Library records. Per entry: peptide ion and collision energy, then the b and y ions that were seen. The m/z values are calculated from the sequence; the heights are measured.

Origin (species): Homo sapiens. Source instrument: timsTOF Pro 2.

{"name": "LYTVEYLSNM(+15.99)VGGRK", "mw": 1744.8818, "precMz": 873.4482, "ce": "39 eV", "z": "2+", "mzs": [769.38, 606.31, 417.26, 1230.57, 1469.74, 977.52, 864.44, 882.46, 1269.63, 777.40], "intensities": [1.000, 0.924, 0.899, 0.823, 0.709, 0.696, 0.557, 0.532, 0.316, 0.240], "ion": ["b6", "b5", "y4", "b10", "y13", "y9", "y8", "b7", "y11", "y7"]}

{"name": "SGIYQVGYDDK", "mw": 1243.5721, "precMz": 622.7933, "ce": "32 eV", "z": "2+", "mzs": [597.25, 696.32, 987.44, 1157.55, 540.23, 421.21, 377.17, 549.27, 648.34, 868.42, 824.38, 1100.53, 983.45], "intensities": [1.000, 0.567, 0.323, 0.313, 0.302, 0.275, 0.251, 0.244, 0.144, 0.103, 0.093, 0.093, 0.086], "ion": ["y5", "y6", "y8", "y10", "y4", "b4", "y3", "b5", "b6", "b8", "y7", "y9", "b9"]}

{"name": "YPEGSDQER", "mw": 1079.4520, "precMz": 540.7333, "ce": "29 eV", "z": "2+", "mzs": [820.34, 691.30, 304.16, 634.28, 917.40, 390.17, 432.22, 261.12, 547.25, 649.25], "intensities": [1.000, 0.502, 0.445, 0.411, 0.387, 0.311, 0.302, 0.196, 0.134, 0.105], "ion": ["y7", "y6", "y2", "y5", "y8", "b3", "y3", "b2", "y4", "b6"]}

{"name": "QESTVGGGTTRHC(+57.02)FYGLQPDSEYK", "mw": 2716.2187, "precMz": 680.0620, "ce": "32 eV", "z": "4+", "mzs": [738.33, 869.88, 866.39, 753.83, 686.31, 310.18, 433.70, 918.42, 600.28, 439.22, 537.76, 545.26, 526.25, 641.28, 1036.49, 1199.56, 926.43, 759.84, 369.67, 990.46, 1086.99, 979.47, 1058.48], "intensities": [1.000, 0.746, 0.675, 0.559, 0.548, 0.457, 0.447, 0.411, 0.391, 0.325, 0.320, 0.310, 0.300, 0.279, 0.264, 0.254, 0.244, 0.234, 0.228, 0.228, 0.228, 0.127, 0.051], "ion": ["y6", "b16²⁺", "y7", "y12²⁺", "b13²⁺", "y2", "y7²⁺", "b10", "y10²⁺", "y3", "b11²⁺", "b5", "y4", "y5", "y9", "y10", "b17²⁺", "b14²⁺", "y6²⁺", "b18²⁺", "y19²⁺", "y8", "y18²⁺"]}

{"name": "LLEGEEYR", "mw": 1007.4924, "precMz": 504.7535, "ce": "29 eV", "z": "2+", "mzs": [782.33, 895.42, 653.29, 338.18, 596.27, 356.22, 467.22], "intensities": [1.000, 0.350, 0.320, 0.193, 0.176, 0.130, 0.100], "ion": ["y6", "y7", "y5", "y2", "y4", "b3", "y3"]}

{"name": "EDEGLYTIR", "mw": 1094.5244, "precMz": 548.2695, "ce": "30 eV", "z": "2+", "mzs": [552.31, 722.42, 665.40, 966.49, 288.20, 389.25, 374.12, 851.46, 431.14, 544.22, 808.34], "intensities": [1.000, 0.687, 0.439, 0.439, 0.300, 0.277, 0.264, 0.241, 0.198, 0.139, 0.102], "ion": ["y4", "y6", "y5", "y8", "y2", "y3", "b3", "y7", "b4", "b5", "b7"]}

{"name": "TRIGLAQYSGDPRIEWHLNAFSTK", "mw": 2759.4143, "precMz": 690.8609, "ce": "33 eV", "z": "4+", "mzs": [612.38, 258.16, 370.72, 829.44, 1011.00, 780.43, 922.48, 799.93, 740.44, 903.50, 541.35, 428.26, 524.28, 917.48, 553.30, 1162.59, 929.47, 335.19, 991.01, 1075.03, 552.29, 667.34], "intensities": [1.000, 0.682, 0.682, 0.682, 0.659, 0.637, 0.622, 0.600, 0.526, 0.459, 0.437, 0.400, 0.400, 0.378, 0.348, 0.326, 0.304, 0.267, 0.237, 0.237, 0.215, 0.156], "ion": ["b6", "b2", "b7²⁺", "b15²⁺", "y17²⁺", "y7", "b16²⁺", "y13²⁺", "b7", "b8", "b5", "b4", "b10²⁺", "y8", "y5", "b11", "y16²⁺", "y3", "b17²⁺", "y18²⁺", "y9²⁺", "y6"]}

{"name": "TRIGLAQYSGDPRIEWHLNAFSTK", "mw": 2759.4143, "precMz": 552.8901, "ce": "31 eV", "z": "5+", "mzs": [612.38, 541.35, 780.43, 428.26, 917.48, 667.34, 306.70, 903.50, 799.93, 552.29, 929.47, 335.19, 524.28, 740.44, 371.24, 482.26, 553.30], "intensities": [1.000, 0.914, 0.667, 0.617, 0.574, 0.543, 0.531, 0.519, 0.512, 0.488, 0.463, 0.407, 0.389, 0.352, 0.235, 0.204, 0.062], "ion": ["b6", "b5", "y7", "b4", "y8", "y6", "b6²⁺", "b8", "y13²⁺", "y9²⁺", "y16²⁺", "y3", "b10²⁺", "b7", "b3", "y4", "y5"]}

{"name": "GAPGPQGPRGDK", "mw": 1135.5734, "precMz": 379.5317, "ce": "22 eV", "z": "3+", "mzs": [456.24, 757.40, 504.76, 226.12, 427.73, 629.34, 572.32, 540.28, 495.74, 379.20, 911.47, 508.25, 854.45], "intensities": [1.000, 0.431, 0.391, 0.366, 0.366, 0.342, 0.332, 0.297, 0.292, 0.277, 0.243, 0.158, 0.049], "ion": ["y9²⁺", "y7", "y10²⁺", "b3", "y8²⁺", "y6", "y5", "y11²⁺", "b11²⁺", "y7²⁺", "y9", "b6", "y8"]}

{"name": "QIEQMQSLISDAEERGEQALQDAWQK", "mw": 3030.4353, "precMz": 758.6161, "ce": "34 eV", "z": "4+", "mzs": [630.29, 1037.50, 1129.04, 980.95, 888.46, 879.92, 647.31, 959.49, 958.47], "intensities": [1.000, 0.943, 0.845, 0.746, 0.648, 0.465, 0.338, 0.183, 0.155], "ion": ["b5", "y18²⁺", "b20²⁺", "y17²⁺", "y7", "y15²⁺", "y5", "y8", "b8"]}

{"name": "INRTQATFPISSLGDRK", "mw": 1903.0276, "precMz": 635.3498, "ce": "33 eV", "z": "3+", "mzs": [486.78, 588.35, 972.55, 932.49, 762.41, 875.49, 475.26, 393.22, 560.31, 466.75, 785.43, 515.28, 381.71, 684.38, 571.82, 675.38, 879.47, 1142.63, 613.34, 485.28, 615.34, 838.96, 715.39, 760.91, 1220.66, 303.21, 1119.62], "intensities": [1.000, 0.889, 0.757, 0.741, 0.704, 0.688, 0.677, 0.598, 0.497, 0.423, 0.370, 0.365, 0.354, 0.333, 0.317, 0.317, 0.317, 0.307, 0.296, 0.291, 0.286, 0.281, 0.275, 0.254, 0.254, 0.175, 0.169], "ion": ["y9²⁺", "y5", "y9", "b8", "y7", "y8", "y4", "b7²⁺", "y10²⁺", "b8²⁺", "b7", "b9²⁺", "y7²⁺", "b6", "b10²⁺", "y6", "b16²⁺", "b10", "b5", "b4", "b11²⁺", "y15²⁺", "b13²⁺", "y14²⁺", "y11", "y2", "y10"]}

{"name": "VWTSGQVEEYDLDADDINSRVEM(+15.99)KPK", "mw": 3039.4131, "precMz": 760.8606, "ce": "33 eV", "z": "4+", "mzs": [817.40, 887.43, 931.45, 387.20, 758.38, 474.23, 495.77, 286.15, 1142.03, 244.17, 873.94, 724.36, 609.34, 1284.10, 1012.98, 1191.56, 759.88, 1016.47, 990.54, 659.31, 531.26, 1077.50, 1147.51, 1179.53, 1522.67, 1294.56], "intensities": [1.000, 0.447, 0.353, 0.298, 0.284, 0.280, 0.262, 0.258, 0.258, 0.229, 0.229, 0.222, 0.218, 0.215, 0.204, 0.193, 0.182, 0.164, 0.153, 0.120, 0.116, 0.113, 0.102, 0.102, 0.102, 0.091], "ion": ["y14²⁺", "b8", "y16²⁺", "b3", "b7", "b4", "y8²⁺", "b2", "y19²⁺", "y2", "y15²⁺", "y12²⁺", "y10²⁺", "y22²⁺", "y17²⁺", "y20²⁺", "y13²⁺", "b9", "y8", "b6", "b5", "y18²⁺", "b20²⁺", "b10", "b13", "b11"]}

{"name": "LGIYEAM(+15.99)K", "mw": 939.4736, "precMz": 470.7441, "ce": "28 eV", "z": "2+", "mzs": [827.40, 657.29, 494.23, 365.19, 770.38, 294.15, 647.34], "intensities": [1.000, 0.870, 0.490, 0.289, 0.269, 0.203, 0.035], "ion": ["y7", "y5", "y4", "y3", "y6", "y2", "b6"]}